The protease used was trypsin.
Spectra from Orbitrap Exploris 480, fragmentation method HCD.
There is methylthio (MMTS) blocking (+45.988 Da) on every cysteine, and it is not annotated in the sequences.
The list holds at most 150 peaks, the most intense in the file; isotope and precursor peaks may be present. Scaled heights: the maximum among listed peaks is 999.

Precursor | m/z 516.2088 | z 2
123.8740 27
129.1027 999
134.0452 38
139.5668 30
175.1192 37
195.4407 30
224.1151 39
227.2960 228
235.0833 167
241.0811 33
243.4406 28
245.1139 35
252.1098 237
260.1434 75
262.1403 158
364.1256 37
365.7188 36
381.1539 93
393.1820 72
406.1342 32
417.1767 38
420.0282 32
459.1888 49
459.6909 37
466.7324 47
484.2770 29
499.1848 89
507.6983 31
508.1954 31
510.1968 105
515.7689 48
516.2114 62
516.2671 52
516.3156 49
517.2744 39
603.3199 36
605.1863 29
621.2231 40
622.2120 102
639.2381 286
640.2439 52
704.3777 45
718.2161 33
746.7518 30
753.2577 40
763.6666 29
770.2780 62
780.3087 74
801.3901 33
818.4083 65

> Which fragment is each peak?
- y(1)+ +D, 134.05
- y(2)+ +K, 262.14
- y(3)+ +M, 393.18
- y(6)+ +EEE, 780.31
- y(7)++ +H, 459.19
- b(2)+ +NH, 252.11
- b(3)+ +E, 381.15
- b(4)+ +E, 510.20
- b(5)+ +E, 639.24
- b(6)+ +M, 770.28
- y(2)-NH3+, 245.11
- b(2)-NH3+, 235.08
- b(3)-NH3+, 364.13
- b(5)-H2O+, 621.22
- b(5)-NH3+, 622.21
- b(6)-NH3+, 753.26
- a(2)+, 224.12
- p-NH3++, 507.70
- p++, 516.21
- internal-MK, 260.14
- y(7)++ M+1, 459.69
- p-NH3++ M+1, 508.20
- b(5)+ M+1, 640.24

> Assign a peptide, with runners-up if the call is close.
NHEEEMKD
Est. probability: 0.99

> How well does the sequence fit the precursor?
Theory gives m/z 516.2086; the error is then +0.5 ppm.

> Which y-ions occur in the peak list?
y1, y2, y3, y6 and y7.

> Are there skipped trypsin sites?
1, C-terminal to K7.